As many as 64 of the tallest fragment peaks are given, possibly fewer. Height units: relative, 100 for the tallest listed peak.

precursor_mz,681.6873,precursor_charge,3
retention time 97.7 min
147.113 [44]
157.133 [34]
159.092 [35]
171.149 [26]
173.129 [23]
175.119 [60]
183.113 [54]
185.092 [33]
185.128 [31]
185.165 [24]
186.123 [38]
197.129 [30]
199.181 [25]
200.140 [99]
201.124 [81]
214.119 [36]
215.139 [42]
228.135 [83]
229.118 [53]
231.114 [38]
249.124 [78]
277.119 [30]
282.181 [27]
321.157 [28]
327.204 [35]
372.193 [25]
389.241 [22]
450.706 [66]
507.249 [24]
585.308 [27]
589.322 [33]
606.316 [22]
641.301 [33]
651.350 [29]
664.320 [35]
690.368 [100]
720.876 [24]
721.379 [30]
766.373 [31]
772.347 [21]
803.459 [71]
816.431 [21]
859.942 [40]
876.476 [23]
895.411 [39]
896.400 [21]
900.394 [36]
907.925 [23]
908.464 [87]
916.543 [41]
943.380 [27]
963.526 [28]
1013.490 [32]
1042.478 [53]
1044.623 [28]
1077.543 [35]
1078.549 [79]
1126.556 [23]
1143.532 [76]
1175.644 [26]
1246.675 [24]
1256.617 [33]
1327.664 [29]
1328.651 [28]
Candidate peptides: {"EFLNVLALTFEDFKNDK": "confident, 99%"}
Modifications: none | Monoisotopic mass: 2042.0361 Da | Precursor error: +2.0 ppm | Share of listed intensity explained: 24% | Cleavages seen: 10 of 16 | Observed mass: 2042.040 Da | Residues whose order the peaks leave open: E1-F2, L3-V5, F13-D16
Explained peaks: 249.124 [a2]; 1143.532 [y9]; 1042.478 [y8]; 147.113 [y1]; 895.411 [y7]; 327.204 [LNV internal]; 664.320 [y11++]; 1256.617 [y10]; 766.373 [y6]; 277.119 [b2]; 721.379 [y12++ iso1]; 651.350 [y5]; 1327.664 [y11]; 585.308 [b5-H2O]; 372.193 [b3-H2O]; 720.876 [y12++]

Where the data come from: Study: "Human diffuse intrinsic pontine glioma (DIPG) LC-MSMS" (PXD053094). Sample organism: Homo sapiens. The sample: material: anti-Flag immunoprecipitate from whole-cell lysate; extract: Flag affinity pull-down, SDS-PAGE gel bands. The proteins had been digested by trypsin. Fragment spectra were generated by HCD and measured on Q Exactive HF.